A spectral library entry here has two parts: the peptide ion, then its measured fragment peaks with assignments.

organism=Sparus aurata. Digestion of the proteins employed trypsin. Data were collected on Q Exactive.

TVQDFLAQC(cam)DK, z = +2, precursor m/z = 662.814
(101.071, 517) immonium Q
(102.055, 218)
(104.053, 348)
(110.071, 318)
(120.081, 482) immonium F
(129.102, 883) y1-H2O
(130.086, 224) y1-NH3
(136.075, 421)
(143.118, 126)
(147.112, 452) y1
(149.074, 126)
(171.112, 113)
(173.128, 999) a2
(175.118, 284)
(185.091, 109)
(198.087, 93)
(201.123, 440) b2
(215.138, 113)
(216.097, 99) internal-QD-CO
(226.118, 97)
(229.118, 107)
(234.144, 134)
(244.092, 177) internal-QD
(244.165, 114)
(260.106, 117)
(261.159, 365) internal-FL
(289.153, 232)
(422.169, 231) y3
(553.749, 216) y9-H2O^2+
(621.264, 296) y5
(734.347, 172) y6
(881.417, 167) y7
(924.462, 142)
(952.472, 110)
(996.442, 161) y8
(1037.545, 122)
(1064.571, 123)
(1065.557, 237)
(1107.477, 154) y9-NH3
(1124.499, 115) y9
Certainty: very high, 99%

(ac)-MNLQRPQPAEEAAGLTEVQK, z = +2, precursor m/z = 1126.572
(168.065, 198)
(175.118, 331)
(196.454, 272)
(204.085, 425)
(231.096, 213) internal-TE
(240.132, 228)
(257.159, 347) y2-H2O
(258.144, 594) y2-NH3
(275.170, 507) y2
(282.900, 217)
(288.100, 350) b2
(374.238, 559) y3
(401.183, 336) b3
(427.180, 262) internal-PAEE
(442.019, 290)
(604.328, 358) y5
(668.817, 213) b11^2+
(670.788, 217)
(685.342, 778) b5
(704.336, 332) b12^2+
(768.366, 226) b14^2+
(774.430, 515) y7
(785.830, 303)
(910.450, 999) b7
(1070.485, 290)
(1118.057, 614) prec-NH3^2+
(1207.580, 461) b10
(1336.626, 504) b11
(1342.680, 206) y13
(1407.658, 366) b12
(1478.696, 444) b13
(1535.716, 460) b14
(1567.783, 220) y15
(1648.800, 330) b15
(1649.803, 432) b15 13C
(1768.193, 261)
(1878.891, 537) b17
(1977.952, 377) b18
(1978.961, 519) b18 13C
(2079.022, 195)
Certainty: very high, 99%